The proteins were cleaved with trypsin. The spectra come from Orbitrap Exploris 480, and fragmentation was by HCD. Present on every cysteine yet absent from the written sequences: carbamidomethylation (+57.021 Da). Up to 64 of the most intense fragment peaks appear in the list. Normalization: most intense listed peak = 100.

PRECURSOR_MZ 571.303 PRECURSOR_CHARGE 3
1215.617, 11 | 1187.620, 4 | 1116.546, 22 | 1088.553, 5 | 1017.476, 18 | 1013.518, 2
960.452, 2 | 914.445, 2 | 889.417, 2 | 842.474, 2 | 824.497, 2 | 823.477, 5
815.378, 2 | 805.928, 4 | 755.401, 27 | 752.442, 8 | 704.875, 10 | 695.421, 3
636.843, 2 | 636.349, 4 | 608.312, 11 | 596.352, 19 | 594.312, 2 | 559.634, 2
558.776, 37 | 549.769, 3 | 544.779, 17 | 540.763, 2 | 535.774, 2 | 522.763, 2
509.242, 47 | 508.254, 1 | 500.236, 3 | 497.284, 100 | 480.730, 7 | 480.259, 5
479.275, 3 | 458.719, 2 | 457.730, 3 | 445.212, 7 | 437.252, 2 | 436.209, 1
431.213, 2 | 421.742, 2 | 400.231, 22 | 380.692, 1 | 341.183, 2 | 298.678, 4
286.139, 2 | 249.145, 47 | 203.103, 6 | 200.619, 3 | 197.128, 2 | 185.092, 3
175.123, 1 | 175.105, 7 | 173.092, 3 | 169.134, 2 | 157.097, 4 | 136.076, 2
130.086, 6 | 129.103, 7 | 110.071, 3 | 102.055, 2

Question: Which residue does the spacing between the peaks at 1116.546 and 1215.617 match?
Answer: The step is 99.071; valine (V) has residue mass 99.068 and matches it.

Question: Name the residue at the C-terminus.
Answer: Arginine (R).

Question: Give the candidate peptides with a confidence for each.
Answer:
1. TTTHRYEAGVVPPGAR, probability 99%

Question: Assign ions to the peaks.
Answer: 102.055: imm(E), 110.071: imm(H), 129.103: internal-GV-CO, 136.076: imm(Y), 157.097: internal-GV, 169.134: internal-VP-CO, 175.105: a2, 185.092: b2-H2O, 197.128: internal-VP, 200.619: y4^2, 203.103: b2, 249.145: y5^2, 286.139: b3-H2O, 298.678: y6^2, 380.692: b6^2, 400.231: y4, 436.209: b7-H2O^2, 445.212: b7^2, 480.259: y5-NH3, 480.730: b8^2, 497.284: y5, 500.236: b9-H2O^2, 509.242: b9^2, 549.769: b10-H2O^2, 558.776: b10^2, 596.352: y6, 608.312: b11^2, 636.349: y12^2, 695.421: y7, 704.875: y13^2, 752.442: y8, 755.401: y14^2, 805.928: y15^2, 823.477: y9, 889.417: b7, 960.452: b8, 1017.476: b9, 1088.553: a10, 1116.546: b10, 1187.620: a11, 1215.617: b11

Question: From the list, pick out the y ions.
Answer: y4, y5, y6, y7, y8, y9, y12, y13, y14 and y15.

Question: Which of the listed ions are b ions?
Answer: b2, b6, b7, b8, b9, b10 and b11.

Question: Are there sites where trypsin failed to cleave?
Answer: No cut occurred after R5, so the count is 1.

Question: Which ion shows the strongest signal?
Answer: It is y5 at m/z 497.284: the last 5 residues (PPGAR), charge 1+.